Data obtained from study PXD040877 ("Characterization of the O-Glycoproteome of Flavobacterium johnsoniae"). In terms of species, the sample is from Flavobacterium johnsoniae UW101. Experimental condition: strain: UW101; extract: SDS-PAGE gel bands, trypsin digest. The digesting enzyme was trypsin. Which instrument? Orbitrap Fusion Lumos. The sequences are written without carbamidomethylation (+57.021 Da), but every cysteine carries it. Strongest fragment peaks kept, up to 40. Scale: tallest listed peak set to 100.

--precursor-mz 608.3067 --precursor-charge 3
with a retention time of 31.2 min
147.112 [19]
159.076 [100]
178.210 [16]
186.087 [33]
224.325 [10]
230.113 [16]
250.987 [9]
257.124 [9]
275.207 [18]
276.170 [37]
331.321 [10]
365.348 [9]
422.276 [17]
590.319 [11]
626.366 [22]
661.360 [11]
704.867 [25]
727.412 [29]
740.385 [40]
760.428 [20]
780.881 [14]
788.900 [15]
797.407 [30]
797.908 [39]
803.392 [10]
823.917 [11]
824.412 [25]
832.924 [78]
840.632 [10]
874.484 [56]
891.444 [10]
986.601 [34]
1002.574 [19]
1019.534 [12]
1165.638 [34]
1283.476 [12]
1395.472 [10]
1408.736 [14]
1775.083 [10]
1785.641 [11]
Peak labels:
* 147.112 = y1 +K
* 275.207 = y2 +K
* 422.276 = y3 +F
* 626.366 = y5 +GF
* 727.412 = y6 +T
* 874.484 = y7 +F
* 1002.574 = y8 +K
* 1165.638 = y9 +Y
* 1408.736 = y11 +NE
* 704.867 = y11++
* 740.385 = y12++ +A
* 797.407 = y13++ +N
* 832.924 = y14++ +A
* 159.076 = b2 +SA
* 230.113 = b3 +A
* 788.900 = y13-NH3++
* 823.917 = y14-H2O++
* 824.412 = y14-NH3++
* 186.087 = internal AN
* 257.124 = internal AAN
* 276.170 = internal KF
* 797.908 = y13++ isotope
Ranked matches:
  SAANANEYKFTGFFKK	99%
Modified residues: none
Backbone bonds with an ion: 12 of 15
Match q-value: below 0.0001
Taxon: Flavobacterium johnsoniae
Neutral mass: 1821.898 Da
Order not shown by the fragments: S1-A2, N6-E7, G12-F13